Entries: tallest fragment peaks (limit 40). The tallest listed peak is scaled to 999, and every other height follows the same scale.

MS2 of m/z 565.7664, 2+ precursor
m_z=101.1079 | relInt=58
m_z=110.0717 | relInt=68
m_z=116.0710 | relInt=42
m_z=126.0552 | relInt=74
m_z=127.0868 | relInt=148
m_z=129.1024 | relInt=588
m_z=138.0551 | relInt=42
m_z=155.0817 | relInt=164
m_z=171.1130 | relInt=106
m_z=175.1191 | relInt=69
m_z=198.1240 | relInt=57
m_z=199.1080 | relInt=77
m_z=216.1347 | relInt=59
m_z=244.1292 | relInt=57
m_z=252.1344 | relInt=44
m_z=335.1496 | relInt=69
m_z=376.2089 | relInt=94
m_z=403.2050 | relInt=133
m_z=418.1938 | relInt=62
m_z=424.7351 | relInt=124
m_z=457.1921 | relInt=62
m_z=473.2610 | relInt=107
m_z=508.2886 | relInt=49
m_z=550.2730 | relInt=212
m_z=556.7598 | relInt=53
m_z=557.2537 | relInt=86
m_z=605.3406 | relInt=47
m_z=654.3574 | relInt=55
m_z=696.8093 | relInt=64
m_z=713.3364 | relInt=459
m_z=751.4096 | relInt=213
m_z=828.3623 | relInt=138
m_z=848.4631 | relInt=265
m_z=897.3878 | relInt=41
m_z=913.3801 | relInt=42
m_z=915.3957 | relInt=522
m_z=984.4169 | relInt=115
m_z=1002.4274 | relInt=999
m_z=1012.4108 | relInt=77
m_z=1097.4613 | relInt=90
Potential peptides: {"KSSDYFGNGR": "99%"}
Mods: none | Chemical formula: C48H71N15O17 | Error: +2.7 ppm | Share of listed intensity explained: 54% | Bond coverage: 7 of 9
Peaks accounted for: 101.1079 a1; 175.1191 y1; 198.1240 b2-H2O; 199.1080 b2-NH3; 216.1347 b2; 403.2050 y4; 418.1938 b4; 550.2730 y5; 556.7598 precursor-H2O(2+); 557.2537 precursor-NH3(2+); 713.3364 y6; 828.3623 y7; 897.3878 y8-H2O; 915.3957 y8; 984.4169 y9-H2O; 1002.4274 y9

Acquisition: The material is from Homo sapiens. Conditions of this sample: material: stimulated saliva; extract: LysC and trypsin digest; method: nano-LC C18 reversed phase, Q Exactive HF, top12 DDA HCD. The technique used to fragment the peptides was HCD.